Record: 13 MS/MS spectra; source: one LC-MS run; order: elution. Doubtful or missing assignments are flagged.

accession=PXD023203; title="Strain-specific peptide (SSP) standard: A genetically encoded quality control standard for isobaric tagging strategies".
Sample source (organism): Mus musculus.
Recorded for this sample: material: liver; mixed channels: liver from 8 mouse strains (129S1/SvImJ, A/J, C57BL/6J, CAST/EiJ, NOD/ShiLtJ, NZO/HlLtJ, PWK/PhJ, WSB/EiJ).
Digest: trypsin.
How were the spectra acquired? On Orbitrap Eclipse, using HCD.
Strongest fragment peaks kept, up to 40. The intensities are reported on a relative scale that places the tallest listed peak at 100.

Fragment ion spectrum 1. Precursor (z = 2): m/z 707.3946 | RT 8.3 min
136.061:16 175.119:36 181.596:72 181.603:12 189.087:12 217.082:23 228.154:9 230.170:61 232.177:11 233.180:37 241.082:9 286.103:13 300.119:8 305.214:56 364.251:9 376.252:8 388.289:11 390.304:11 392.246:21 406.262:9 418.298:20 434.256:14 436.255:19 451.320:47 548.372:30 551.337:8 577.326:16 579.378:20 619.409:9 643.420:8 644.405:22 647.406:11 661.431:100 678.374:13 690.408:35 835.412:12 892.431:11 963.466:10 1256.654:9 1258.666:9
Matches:
1. (+304.21)-SGQQ(+0.98)EGAK(+304.21) - 0.98
Elemental formula: C47[13C]14H102N12[15N]4O21; Calculated monoisotopic mass: 1412.7757 Da; Precursor mass error: -0.7 ppm; From protein: Aldehyde dehydrogenase, mitochondrial (Aldh2, P47738)
Fragment assignments:
whole tag 305.214
y1 451.320
y4-H2O 690.408
b1 392.246
y3 579.378
b3 577.326
b5 835.412
b6 892.431
b7 963.466
a1 364.251

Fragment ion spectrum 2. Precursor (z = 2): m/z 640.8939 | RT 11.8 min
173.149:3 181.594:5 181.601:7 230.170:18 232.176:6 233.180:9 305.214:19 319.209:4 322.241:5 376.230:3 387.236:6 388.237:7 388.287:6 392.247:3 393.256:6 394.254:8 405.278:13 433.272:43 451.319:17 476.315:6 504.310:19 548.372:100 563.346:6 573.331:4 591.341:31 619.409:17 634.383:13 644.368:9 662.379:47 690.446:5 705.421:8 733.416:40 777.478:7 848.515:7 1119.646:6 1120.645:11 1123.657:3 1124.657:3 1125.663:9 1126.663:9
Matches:
1. (+304.21)-QASAAPK(+304.21) - 0.99
Elemental formula: C44[13C]14H99N11[15N]4O16; Calculated monoisotopic mass: 1279.7745 Da; Precursor mass error: -1.0 ppm; From protein: ATP synthase F(1) complex catalytic subunit beta, mitochondrial (Atp5f1b, P56480); Termini: one end was not made by the enzyme
Fragment assignments:
y2 548.372
b4 662.379
b1 433.272
b5 733.416
b3 591.341
whole tag 305.214
b2 504.310
y3 619.409
y1 451.319
a4 634.383
a1 405.278
b4-H2O 644.368
a5 705.421
y5 777.478
y6 848.515
a3 563.346
a2 476.315
y4 690.446
b3-H2O 573.331

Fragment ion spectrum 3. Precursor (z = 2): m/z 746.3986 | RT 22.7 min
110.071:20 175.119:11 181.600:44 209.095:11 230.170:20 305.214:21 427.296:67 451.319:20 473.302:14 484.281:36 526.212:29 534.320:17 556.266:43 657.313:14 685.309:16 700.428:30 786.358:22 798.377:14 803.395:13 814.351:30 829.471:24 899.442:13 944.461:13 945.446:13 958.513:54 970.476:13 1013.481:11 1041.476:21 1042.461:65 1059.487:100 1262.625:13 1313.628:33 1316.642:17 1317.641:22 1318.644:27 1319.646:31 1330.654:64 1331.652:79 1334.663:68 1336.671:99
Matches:
1. (+304.21)-NDEELNK(+304.21) and a sodium ion in place of a proton (+21.982 Da), position not fixed by the fragments - 0.40
Fragment assignments:
y5 958.513
b4 814.351
y4 829.471
a4 786.358
whole tag 305.214
b6 1041.476
y1 451.319
a6 1013.481

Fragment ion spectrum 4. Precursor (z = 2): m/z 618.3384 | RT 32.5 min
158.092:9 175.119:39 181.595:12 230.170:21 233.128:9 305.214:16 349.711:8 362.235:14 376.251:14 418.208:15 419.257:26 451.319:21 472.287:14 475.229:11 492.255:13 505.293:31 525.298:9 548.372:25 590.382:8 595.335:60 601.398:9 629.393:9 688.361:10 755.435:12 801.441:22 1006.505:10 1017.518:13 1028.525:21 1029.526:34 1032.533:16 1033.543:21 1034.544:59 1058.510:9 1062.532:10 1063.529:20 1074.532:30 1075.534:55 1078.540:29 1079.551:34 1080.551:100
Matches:
1. (+304.21)-GGPLS(+27.99)GPYR - 0.90
Elemental formula: C49[13C]7H87N13[15N]2O16; Calculated monoisotopic mass: 1234.6631 Da; Precursor mass error: -0.7 ppm; From protein: Carbonic anhydrase 3 (Ca3, P16015)
Fragment assignments:
y1 175.119
b2 419.257
b6 801.441
whole tag 305.214
y3-NH3 418.208
b1 362.235
y4 492.255
y4-NH3 475.229
a4 601.398
y1-NH3 158.092
b4 629.393

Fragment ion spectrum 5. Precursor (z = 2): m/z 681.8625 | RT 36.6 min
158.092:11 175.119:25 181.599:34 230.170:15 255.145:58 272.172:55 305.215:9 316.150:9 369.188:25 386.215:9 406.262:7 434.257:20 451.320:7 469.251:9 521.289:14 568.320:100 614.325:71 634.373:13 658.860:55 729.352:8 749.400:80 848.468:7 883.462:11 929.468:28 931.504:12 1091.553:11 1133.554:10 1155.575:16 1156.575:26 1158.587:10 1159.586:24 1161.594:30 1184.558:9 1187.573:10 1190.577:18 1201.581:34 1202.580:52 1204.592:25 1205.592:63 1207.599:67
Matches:
1. (+304.21)-ESLDVT(+27.99)NPR - 0.90
Elemental formula: C51[13C]7H96N14[15N]2O21; Calculated monoisotopic mass: 1361.7111 Da; Precursor mass error: -0.5 ppm
Fragment assignments:
b4 749.400
y5 614.325
y2-NH3 255.145
y2 272.172
y8 929.468
y1 175.119
y3-NH3 369.188
b1 434.257
b2 521.289
b3 634.373
y1-NH3 158.092
b7 1091.553
y3 386.215
internal SLD 316.150
whole tag 305.215
y6 729.352
a1 406.262
b5 848.468

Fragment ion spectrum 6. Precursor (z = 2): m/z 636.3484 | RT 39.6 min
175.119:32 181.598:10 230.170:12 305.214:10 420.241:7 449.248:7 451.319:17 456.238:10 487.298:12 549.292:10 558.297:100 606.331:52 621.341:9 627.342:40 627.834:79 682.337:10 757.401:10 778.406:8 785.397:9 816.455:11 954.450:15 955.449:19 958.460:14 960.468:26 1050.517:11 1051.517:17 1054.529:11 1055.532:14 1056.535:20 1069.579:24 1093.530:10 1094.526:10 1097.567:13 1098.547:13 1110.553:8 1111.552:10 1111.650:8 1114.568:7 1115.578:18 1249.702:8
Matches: not identified

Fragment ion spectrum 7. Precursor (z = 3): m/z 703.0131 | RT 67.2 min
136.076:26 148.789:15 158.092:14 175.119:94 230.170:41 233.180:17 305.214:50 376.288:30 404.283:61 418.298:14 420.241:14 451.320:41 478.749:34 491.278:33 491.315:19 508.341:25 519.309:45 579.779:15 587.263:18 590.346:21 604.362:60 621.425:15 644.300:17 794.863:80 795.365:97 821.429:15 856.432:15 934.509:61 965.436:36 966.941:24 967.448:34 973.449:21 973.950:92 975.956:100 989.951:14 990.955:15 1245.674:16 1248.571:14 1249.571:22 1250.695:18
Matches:
1. (+304.21)-VDATEESDLAQQYGVR + a sodium ion in place of a proton (+21.982 Da) (site open) - 0.90
From protein: Protein disulfide-isomerase (P4hb, P09103)
Fragment assignments:
y14²⁺ M+1 795.365
y1 175.119
y14²⁺ 794.863
b1 404.283
y8 934.509
whole tag 305.214
b2 519.309
a1 376.288
imm(Y) 136.076
b3 590.346
a2 491.315
y11²⁺ 644.300
y7 821.429
y10²⁺ 579.779
y1-NH3 158.092

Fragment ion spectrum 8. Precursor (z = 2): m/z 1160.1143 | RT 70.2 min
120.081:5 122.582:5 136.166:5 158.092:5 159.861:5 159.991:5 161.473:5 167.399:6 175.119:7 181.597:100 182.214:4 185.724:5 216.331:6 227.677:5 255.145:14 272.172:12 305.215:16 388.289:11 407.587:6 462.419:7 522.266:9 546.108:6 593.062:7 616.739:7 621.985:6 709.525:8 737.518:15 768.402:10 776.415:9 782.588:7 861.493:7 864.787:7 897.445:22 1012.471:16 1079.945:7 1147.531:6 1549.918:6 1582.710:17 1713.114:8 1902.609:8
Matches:
1. (+304.21)-K(+304.21)PEEVDDEVFYSPR selected as M+1 - 0.99
Elemental formula: C92[13C]14H162N20[15N]4O33; Calculated monoisotopic mass: 2317.2087 Da; From protein: Ornithine transcarbamylase, mitochondrial (Otc, P11725)
Fragment assignments:
y7 897.445
y8 1012.471
whole tag 305.215
b1 737.518
y2-NH3 255.145
y2 272.172
y6 768.402
y4 522.266
a1 709.525
y1 175.119
imm(F) 120.081
y1-NH3 158.092

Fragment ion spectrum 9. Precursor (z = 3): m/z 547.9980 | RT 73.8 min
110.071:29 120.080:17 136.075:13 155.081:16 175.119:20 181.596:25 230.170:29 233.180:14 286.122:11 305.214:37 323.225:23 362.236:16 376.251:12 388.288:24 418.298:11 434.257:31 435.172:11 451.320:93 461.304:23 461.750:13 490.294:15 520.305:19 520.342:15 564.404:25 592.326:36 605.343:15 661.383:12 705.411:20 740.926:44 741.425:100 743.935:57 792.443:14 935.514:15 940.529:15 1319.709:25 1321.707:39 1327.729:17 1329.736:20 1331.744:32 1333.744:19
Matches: not identified

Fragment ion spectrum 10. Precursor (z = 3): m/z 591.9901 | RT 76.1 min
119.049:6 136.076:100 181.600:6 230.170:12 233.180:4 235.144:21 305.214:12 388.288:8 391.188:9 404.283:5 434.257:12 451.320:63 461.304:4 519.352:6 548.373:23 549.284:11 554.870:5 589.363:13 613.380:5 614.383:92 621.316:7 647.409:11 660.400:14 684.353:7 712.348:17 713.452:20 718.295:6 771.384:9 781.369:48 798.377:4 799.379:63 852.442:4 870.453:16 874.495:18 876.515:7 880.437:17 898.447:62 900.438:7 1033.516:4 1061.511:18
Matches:
1. (+304.21)-ES(+27.99)YSVYVYK(+304.21) - 0.90
Elemental formula: C71[13C]14H126N12[15N]4O24; Calculated monoisotopic mass: 1772.9482 Da; Precursor mass error: +0.2 ppm
Fragment assignments:
imm(Y) 136.076
y2 614.383
b4 799.379
y1 451.320
b5 898.447
b4-H2O 781.369
y3 713.452
b6 1061.511
b3 712.348
b5-H2O 880.437
a5 870.453
whole tag 305.214
b1 434.257
b2 549.284
a4 771.384
y4 876.515
a3 684.353
a6 1033.516

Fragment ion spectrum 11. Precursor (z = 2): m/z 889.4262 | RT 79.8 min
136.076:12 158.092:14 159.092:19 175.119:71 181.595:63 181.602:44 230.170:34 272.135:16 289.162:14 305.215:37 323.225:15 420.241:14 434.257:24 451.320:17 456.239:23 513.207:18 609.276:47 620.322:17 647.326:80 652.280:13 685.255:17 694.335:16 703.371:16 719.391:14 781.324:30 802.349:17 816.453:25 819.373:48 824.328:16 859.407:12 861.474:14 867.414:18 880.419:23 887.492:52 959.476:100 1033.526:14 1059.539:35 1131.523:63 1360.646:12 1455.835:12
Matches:
1. (+304.21)-EQFLDGDAWTNR with a sodium ion in place of a proton (+21.982 Da); the site is not settled - 0.40
Fragment assignments:
b5 959.476
y5 647.326
y1 175.119
b7 1131.523
y7 819.373
whole tag 305.215
b1 456.239
precursor-H2O²⁺ 880.419
imm(W) 159.092
y7-NH3 802.349
a3 703.371
y2-NH3 272.135
y1-NH3 158.092
y2 289.162

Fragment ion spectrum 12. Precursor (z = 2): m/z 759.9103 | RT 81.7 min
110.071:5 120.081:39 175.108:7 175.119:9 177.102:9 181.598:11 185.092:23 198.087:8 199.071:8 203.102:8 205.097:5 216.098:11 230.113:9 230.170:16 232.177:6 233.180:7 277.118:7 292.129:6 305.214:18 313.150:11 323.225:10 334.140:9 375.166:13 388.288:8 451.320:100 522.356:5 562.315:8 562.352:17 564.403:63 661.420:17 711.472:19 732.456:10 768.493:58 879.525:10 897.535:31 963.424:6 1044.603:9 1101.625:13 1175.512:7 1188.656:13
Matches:
1. TTQSGFEGFLK(+304.21) - 0.99
Elemental formula: C63[13C]7H108N14[15N]2O21; Calculated monoisotopic mass: 1517.8050 Da; Precursor mass error: +0.7 ppm; From protein: Uricase (Uox, P25688)
Fragment assignments:
y1 451.320
y2 564.403
y4 768.493
imm(F) 120.081
y5 897.535
b2-H2O 185.092
y3 711.472
whole tag 305.214
y7 1101.625
y8 1188.656
internal QS 216.098
b3-H2O 313.150
y5-H2O 879.525
y6 1044.603
internal GF-CO 177.102
internal TQ 230.113
internal GFE 334.140
internal QS-H2O 198.087
b2 203.102
a2 175.108
internal FE 277.118
internal SGF 292.129
internal GF 205.097

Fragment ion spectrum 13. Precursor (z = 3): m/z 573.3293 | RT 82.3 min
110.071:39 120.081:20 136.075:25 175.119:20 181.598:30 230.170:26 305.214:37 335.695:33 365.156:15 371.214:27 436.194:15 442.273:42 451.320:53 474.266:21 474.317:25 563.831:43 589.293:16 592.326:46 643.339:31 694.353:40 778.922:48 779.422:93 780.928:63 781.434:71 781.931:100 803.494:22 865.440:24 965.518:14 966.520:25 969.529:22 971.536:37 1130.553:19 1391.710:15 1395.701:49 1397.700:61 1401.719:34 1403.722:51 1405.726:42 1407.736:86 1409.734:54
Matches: unidentified